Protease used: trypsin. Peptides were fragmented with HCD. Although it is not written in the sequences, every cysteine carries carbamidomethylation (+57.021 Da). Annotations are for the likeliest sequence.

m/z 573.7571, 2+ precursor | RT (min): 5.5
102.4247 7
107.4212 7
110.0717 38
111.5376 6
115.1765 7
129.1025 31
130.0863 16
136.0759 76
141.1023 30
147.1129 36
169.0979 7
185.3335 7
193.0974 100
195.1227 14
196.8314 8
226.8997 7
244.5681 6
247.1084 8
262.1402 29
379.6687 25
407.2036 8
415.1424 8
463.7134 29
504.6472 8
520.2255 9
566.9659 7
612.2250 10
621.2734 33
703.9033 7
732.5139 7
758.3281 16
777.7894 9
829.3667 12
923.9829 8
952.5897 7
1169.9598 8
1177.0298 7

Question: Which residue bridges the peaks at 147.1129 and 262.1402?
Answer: The separation is 115.0273, consistent with aspartate (D) at residue mass 115.0269.

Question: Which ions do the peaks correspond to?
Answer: a2 = 193.10, Imm-Y = 136.08, Imm-H = 110.07, y1 = 147.11, y5 = 621.27, y1-H2O = 129.10, int(PA-CO) = 141.10, y8^2 = 463.71, y2 = 262.14, y6^2 = 379.67, y1-NH3 = 130.09, y6 = 758.33, y7 = 829.37, y4 = 520.23, int(PAHT) = 407.20, int(PA) = 169.10

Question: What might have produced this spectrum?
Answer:
* GYPAHTEEDK (0.99)

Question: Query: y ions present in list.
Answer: y1, y2, y4, y5, y6, y7 and y8.